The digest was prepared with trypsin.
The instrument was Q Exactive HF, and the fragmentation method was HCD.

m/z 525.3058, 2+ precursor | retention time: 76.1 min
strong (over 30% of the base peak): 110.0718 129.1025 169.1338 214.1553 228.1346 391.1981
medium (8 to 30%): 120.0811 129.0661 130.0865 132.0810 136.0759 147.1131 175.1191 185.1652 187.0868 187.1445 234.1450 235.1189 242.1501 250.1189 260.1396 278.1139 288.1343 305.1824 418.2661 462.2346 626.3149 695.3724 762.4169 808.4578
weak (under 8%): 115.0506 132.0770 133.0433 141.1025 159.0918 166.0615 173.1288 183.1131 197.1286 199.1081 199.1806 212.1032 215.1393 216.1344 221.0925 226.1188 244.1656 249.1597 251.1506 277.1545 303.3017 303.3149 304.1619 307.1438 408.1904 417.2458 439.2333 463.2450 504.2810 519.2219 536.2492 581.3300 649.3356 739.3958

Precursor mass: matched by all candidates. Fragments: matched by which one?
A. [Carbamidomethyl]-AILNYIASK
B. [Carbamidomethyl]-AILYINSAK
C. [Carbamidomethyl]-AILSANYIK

The answer is A.

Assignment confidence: very likely, 85%
Annotated peaks:
m/z 129.0661: b_1
m/z 129.1025: y_1-H2O
m/z 130.0865: y_1-NH3
m/z 136.0759: Imm-Y
m/z 147.1131: y_1
m/z 214.1553: a_2
m/z 216.1344: y_2-H2O
m/z 234.1450: y_2
m/z 242.1501: b_2
m/z 305.1824: y_3
m/z 391.1981: internal-LNY
m/z 418.2661: y_4
m/z 462.2346: internal-NYIA
m/z 504.2810: internal-ILNY
m/z 581.3300: y_5
m/z 695.3724: y_6
m/z 808.4578: y_7